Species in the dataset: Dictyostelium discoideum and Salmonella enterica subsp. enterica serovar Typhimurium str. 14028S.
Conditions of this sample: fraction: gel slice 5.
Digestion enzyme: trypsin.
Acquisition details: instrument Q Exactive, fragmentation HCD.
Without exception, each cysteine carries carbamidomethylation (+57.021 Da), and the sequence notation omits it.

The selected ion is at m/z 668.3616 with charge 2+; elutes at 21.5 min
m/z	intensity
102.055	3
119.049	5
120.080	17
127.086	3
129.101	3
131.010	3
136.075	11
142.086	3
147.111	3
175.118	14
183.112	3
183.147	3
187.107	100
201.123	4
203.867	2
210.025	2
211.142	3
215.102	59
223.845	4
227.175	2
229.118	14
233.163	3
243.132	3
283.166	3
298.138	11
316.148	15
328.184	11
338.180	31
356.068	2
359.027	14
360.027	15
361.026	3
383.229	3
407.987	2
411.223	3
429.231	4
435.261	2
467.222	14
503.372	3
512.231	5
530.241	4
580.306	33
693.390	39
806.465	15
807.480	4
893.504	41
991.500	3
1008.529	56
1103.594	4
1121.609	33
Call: DVLDSLIIEYR
P(correct): 99%
Mods: none
Elemental formula: C60H98N14O20
Theoretical neutral mass: 1334.7082 Da
Matched intensity: 83%
Backbone bonds with an ion: 9 of 10
Protein: Probable cytochrome P450 518A1 (cyp518A1, Q54ZM4)
Order taken from the database: D1-V2
Fragment ions:
102.055 imm E
136.075 imm Y
175.118 y1
183.112 SL-18 internal
187.107 a2
201.123 SL internal
215.102 b2
227.175 LI internal
229.118 LD internal
243.132 IE internal
298.138 LDS-18 internal
316.148 LDS internal
328.184 b3
338.180 y2
429.231 LDSL internal
467.222 y3
512.231 b5-18
530.241 b5
580.306 y4
693.390 y5
806.465 y6
893.504 y7
991.500 y8-17
1008.529 y8
1103.594 y9-18
1121.609 y9